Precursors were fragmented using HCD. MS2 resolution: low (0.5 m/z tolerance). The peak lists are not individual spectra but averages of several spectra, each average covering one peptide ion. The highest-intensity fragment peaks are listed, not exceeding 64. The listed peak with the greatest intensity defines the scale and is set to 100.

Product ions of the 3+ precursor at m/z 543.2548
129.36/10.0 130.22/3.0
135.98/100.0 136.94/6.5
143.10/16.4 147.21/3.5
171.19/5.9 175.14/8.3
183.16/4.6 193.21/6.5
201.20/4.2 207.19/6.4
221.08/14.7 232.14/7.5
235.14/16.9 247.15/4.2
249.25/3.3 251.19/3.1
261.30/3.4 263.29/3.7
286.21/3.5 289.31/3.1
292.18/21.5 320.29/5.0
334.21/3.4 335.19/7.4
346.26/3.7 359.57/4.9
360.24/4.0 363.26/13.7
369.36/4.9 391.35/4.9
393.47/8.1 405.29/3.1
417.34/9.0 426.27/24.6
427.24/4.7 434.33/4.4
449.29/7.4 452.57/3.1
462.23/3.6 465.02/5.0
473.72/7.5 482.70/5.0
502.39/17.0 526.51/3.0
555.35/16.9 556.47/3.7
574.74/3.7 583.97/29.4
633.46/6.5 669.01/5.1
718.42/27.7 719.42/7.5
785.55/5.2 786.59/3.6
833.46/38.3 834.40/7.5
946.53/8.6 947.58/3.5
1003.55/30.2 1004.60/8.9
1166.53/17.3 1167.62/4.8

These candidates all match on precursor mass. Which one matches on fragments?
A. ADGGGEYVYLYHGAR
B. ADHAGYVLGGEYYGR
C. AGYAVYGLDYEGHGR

Candidate C: AGYAVYGLDYEGHGR. Matched fragment ions of the b and y series: 2 for A, 3 for B and 21 for C.

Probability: 0.99
Peak labels:
mz,ion
135.98,imm Y
833.46,y7
1003.55,y9
583.97,y10++
718.42,y6
426.27,y4
292.18,b3
1166.53,y10
502.39,y9++
555.35,y5
363.26,b4
417.34,y7++
1004.60,y9 M+1
946.53,y8
175.14,y1
719.42,y6 M+1
473.72,y8++
232.14,y2
834.40,y7 M+1
633.46,y11++
669.01,y12++
369.36,y3
1167.62,y10 M+1
427.24,y4 M+1
434.33,a5
556.47,y5 M+1
462.23,b5
947.58,y8 M+1